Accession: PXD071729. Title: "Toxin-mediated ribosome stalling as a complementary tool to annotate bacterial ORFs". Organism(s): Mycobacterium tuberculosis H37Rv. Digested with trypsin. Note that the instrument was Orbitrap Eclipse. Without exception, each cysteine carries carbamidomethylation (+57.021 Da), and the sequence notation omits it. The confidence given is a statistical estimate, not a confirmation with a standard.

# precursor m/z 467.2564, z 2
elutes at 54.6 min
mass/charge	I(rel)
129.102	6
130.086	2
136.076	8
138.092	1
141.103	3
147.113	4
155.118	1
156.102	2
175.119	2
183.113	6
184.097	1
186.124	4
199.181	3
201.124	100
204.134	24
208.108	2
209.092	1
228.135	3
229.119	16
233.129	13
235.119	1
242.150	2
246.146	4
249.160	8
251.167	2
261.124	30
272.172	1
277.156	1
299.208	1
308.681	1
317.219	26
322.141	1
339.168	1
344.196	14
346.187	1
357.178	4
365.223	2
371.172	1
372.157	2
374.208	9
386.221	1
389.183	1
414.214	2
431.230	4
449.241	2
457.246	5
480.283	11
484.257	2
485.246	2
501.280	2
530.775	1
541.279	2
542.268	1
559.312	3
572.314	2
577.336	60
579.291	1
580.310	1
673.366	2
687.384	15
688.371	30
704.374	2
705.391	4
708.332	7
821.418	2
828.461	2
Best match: DLQPYIGK [very strong]
Formula: C43H68N10O13
Theoretical neutral mass: 932.4967 Da
Bonds covered: 6 of 7
From protein: Small ribosomal subunit protein bS1 (rpsA, P9WH43)
Protein positions: 160-167
Measured neutral mass: 932.498 Da
Order not fixed by the main ion series: D1-L2
Peak annotations: {"129.102": "y1-H2O", "130.086": "y1-NH3", "136.076": "imm Y", "147.113": "y1", "186.124": "y2-H2O", "201.124": "a2", "204.134": "y2", "229.119": "b2", "233.129": "internal PY-CO", "242.150": "internal LQ", "249.160": "internal YI-CO", "261.124": "internal PY", "277.156": "internal YI", "299.208": "y3-H2O", "317.219": "y3", "339.168": "b3-H2O", "357.178": "b3", "374.208": "internal PYI", "389.183": "internal QPY", "431.230": "internal PYIG", "480.283": "y4", "577.336": "y5", "688.371": "y6-NH3", "705.391": "y6"}